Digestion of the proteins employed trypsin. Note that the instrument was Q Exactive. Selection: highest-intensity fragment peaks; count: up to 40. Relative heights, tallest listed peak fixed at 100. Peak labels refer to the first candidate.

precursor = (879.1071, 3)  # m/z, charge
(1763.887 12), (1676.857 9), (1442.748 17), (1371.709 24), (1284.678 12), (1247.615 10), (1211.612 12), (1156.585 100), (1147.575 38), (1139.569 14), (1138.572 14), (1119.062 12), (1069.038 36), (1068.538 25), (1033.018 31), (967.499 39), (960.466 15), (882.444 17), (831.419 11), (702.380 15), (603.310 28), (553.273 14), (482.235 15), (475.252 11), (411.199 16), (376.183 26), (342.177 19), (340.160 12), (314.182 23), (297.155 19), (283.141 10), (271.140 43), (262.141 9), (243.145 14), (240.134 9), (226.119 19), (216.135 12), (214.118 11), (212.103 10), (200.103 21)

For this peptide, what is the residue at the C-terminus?
K = lysine.

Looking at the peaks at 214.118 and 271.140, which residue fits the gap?
The gap is 57.022, which matches glycine (G), residue mass 57.021.

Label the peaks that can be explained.
262.14 [y2 +DK], 376.18 [y3 +N], 475.25 [y4 +V], 603.31 [y6 +GA], 702.38 [y7 +V], 831.42 [y8 +E], 960.47 [y9 +E], 1156.59 [y11 +PV], 1284.68 [y12 +K], 1371.71 [y13 +S], 1442.75 [y14 +A], 1676.86 [y16 +SF], 1763.89 [y17 +S], 882.44 [y17++], 967.50 [y19++ +GL], 1033.02 [y20++ +M], 1068.54 [y21++ +A], 1119.06 [y22++ +T], 1147.58 [y23++ +G], 1211.61 [y25++ +GA], 214.12 [b3 +AAA], 271.14 [b4 +G], 342.18 [b5 +A], 1138.57 [y11-H2O], 1139.57 [y11-NH3], 482.24 [b7-H2O], 553.27 [b8-H2O], 243.15 [a4], 314.18 [a5], 200.10 [int AAG], 216.14 [int SK], 1069.04 [y21++ 13C]

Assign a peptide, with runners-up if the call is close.
AAAGAGTAMGLSSFASKPVEEVGAVNDK (prob. 99%)

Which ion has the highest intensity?
The peak at m/z 1156.585 is assigned to y11, which represents the last 11 residues (PVEEVGAVNDK), charge 1+.

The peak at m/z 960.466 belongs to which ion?
For m/z 960.466, the assignment is y9: the last 9 residues (EEVGAVNDK), charge 1+.

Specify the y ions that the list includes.
y2, y3, y4, y6, y7, y8, y9, y11, y12, y13, y14, y16, y17, y19, y20, y21, y22, y23 and y25.